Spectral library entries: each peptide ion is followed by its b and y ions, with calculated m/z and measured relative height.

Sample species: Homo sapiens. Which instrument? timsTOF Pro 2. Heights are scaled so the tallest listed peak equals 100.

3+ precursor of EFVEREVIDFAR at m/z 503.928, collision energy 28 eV
376.187=56 b3
393.224=63 y3
503.277=41 y8 2+
508.251=100 y4
567.799=44 y9 2+
617.333=87 y10 2+
621.336=60 y5
790.373=41 b6
1005.548=24 y8

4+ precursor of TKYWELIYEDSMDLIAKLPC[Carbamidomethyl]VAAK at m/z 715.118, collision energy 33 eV
230.150=100 b2
289.187=36 y3
379.715=84 y7 2+
467.755=31 b7 2+
535.823=57 y10 2+
592.365=14 y11 2+
645.339=51 y6
649.879=97 y12 2+
708.335=39 b5
758.423=59 y7
816.428=49 y15 2+
821.419=53 b6
880.950=66 y16 2+
934.503=59 b7
962.481=66 y17 2+
1019.023=14 y18 2+
1070.639=16 y10
1183.723=39 y11
1429.791=60 y13

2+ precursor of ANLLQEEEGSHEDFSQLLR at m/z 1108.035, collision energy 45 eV
299.171=35 b3
401.287=100 y3
616.378=16 y5
669.357=35 b6
1144.575=68 y9
1208.554=43 b11

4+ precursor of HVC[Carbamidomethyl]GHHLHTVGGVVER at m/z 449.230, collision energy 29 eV
304.162=19 y2
403.230=44 y3
559.320=100 y5
591.246=37 b5
616.341=17 y6
696.341=41 b13 2+
715.410=76 y7
728.305=37 b6
841.389=86 b7

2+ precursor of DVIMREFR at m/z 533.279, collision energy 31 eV
215.103=97 b2
322.187=83 y2
328.187=100 b3
451.230=45 y3
607.331=58 y4
615.328=92 b5
738.372=18 y5
744.371=20 b6
851.456=85 y6
891.439=73 b7

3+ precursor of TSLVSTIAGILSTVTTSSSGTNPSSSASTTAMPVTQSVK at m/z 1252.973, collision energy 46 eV
758.441=37 y7
830.462=64 b9
960.518=100 y9
1056.630=16 b11
1249.646=19 y12
1257.105=30 y26 2+

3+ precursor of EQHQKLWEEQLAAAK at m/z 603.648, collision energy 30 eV
289.187=84 y3
360.224=45 y4
601.367=100 y6
643.859=25 y11 2+
651.321=13 b5
668.818=69 b10 2+
764.405=37 b6
859.452=35 y8
1045.531=40 y9
1158.615=56 y10
1208.569=52 b9
1286.710=25 y11

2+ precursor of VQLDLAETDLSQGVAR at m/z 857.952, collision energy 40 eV
228.134=100 b2
246.156=54 y2
341.218=37 b3
345.224=17 y3
402.246=71 y4
456.245=39 b4
530.305=43 y5
569.329=62 b5
617.337=63 y6
640.366=14 b6
730.421=25 y7
769.409=15 b7
845.448=44 y8
870.457=7 b8
946.495=44 y9
985.484=7 b9
1075.538=37 y10
1098.568=25 b10
1146.575=81 y11
1259.659=74 y12
1313.658=7 b12
1370.680=15 b13
1374.686=33 y13
1469.748=8 b14
1487.770=39 y14

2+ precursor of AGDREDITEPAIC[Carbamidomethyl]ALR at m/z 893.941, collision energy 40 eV
519.271=20 y4
529.237=100 b5
632.355=48 y5
644.263=95 b6
757.348=46 b7
800.445=18 y7
929.487=64 y8
987.438=36 b9
1030.535=38 y9
1143.619=41 y10
1258.646=89 y11
1612.764=18 b15

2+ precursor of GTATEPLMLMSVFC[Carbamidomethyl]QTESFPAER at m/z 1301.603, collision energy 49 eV
304.162=12 y2
375.199=25 y3
472.251=100 y4
619.320=9 y5
670.341=19 b7
706.352=42 y6
801.381=11 b8
1045.506=11 b10
1064.501=28 y9
1224.531=45 y10
1231.606=19 b12
1371.600=50 y11
1470.668=24 y12
1557.700=20 y13

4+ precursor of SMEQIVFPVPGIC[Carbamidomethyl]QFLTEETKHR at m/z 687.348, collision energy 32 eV
312.178=7 y2
348.122=17 b3
440.273=28 y3
450.730=38 y7 2+
476.181=31 b4
541.320=7 y4
580.807=34 y9 2+
589.265=32 b5
670.363=8 y5
688.333=26 b6
724.851=33 y11 2+
781.393=8 y12 2+
799.406=20 y6
809.904=41 y13 2+
835.402=20 b7
858.430=100 y14 2+
900.453=22 y7
907.965=65 y15 2+
932.455=18 b8
1013.537=25 y8
1030.025=37 y17 2+
1031.523=25 b9
1160.606=18 y9
1448.695=8 y11

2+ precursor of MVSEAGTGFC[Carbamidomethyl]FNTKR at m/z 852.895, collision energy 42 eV
231.116=100 b2
303.214=17 y2
318.148=33 b3
404.262=43 y3
447.191=70 b4
518.305=38 y4
575.249=16 b6
665.373=19 y5
825.404=16 y6
972.472=76 y7
1029.493=17 y8
1040.418=32 b10
1130.541=100 y9
1187.486=35 b11
1187.563=81 y10
1258.600=38 y11
1301.529=16 b12
1387.642=33 y12
1474.674=51 y13